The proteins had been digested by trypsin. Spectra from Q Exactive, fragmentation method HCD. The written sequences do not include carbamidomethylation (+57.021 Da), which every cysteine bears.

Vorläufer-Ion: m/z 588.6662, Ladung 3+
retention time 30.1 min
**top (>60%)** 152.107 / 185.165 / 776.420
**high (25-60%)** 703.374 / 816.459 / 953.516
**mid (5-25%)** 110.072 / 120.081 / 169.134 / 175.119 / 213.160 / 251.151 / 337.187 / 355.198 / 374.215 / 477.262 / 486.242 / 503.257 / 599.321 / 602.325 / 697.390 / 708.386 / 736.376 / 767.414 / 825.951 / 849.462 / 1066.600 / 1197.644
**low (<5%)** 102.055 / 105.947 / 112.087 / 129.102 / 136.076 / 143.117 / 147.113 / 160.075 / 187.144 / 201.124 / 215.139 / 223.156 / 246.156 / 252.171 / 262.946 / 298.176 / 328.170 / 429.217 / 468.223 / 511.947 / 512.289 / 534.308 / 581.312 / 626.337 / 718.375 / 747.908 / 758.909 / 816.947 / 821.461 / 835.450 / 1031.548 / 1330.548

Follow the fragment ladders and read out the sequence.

For precursor m/z 588.6662 and charge 3+: neutral mass 1762.977 Da.

Start at 19.018 (water plus a proton) and follow the y series from the C-terminus:
y1 175.119: +156.101 = R
y2 246.156: +71.037 = A
y3 374.215: +128.059 = Q
y4 503.257: +129.042 = E
y5 602.325: +99.068 = V
y6 703.374: +101.049 = T
y7 816.459: +113.085 = L/I
y8 953.516: +137.057 = H
y9 1066.600: +113.084 = L/I
y10 1197.644: +131.044 = M
End of the y ladder to MH+: 566.34 = a gap, left open

That gives <gap 566.34>MLHLTVEQAR; these steps do not settle the rest. Mass does not tell L from I, so L stands for either.

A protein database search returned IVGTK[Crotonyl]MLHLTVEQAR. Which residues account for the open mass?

566.34: IVGTK[Crotonyl], 566.343 by calculation
Total: 1762.976 Da calculated, 1762.977 Da from the precursor.

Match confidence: 0.99
Fragment annotation:
mz,ion
102.055,E immonium
110.072,H immonium
112.087,R-NH3 immonium
175.119,y1
185.165,a2
187.144,internal-LT-CO
201.124,internal-TV
213.160,b2
215.139,internal-LT
223.156,internal-LH-CO
246.156,y2
251.151,internal-LH
252.171,b3-H2O
298.176,internal-TK[Crotonyl]
328.170,internal-K[Crotonyl]M
337.187,internal-GTK[Crotonyl]-H2O
355.198,internal-GTK[Crotonyl]
374.215,y3
429.217,internal-TK[Crotonyl]M
477.262,y8(2+)
486.242,internal-GTK[Crotonyl]M
503.257,y4
599.321,y10(2+)
602.325,y5
697.390,y11(2+)
703.374,y6
747.908,y12(2+)
767.414,y13-H2O(2+)
776.420,y13(2+)
816.459,y7
816.947,y14-H2O(2+)
825.951,y14(2+)
953.516,y8
1066.600,y9
1197.644,y10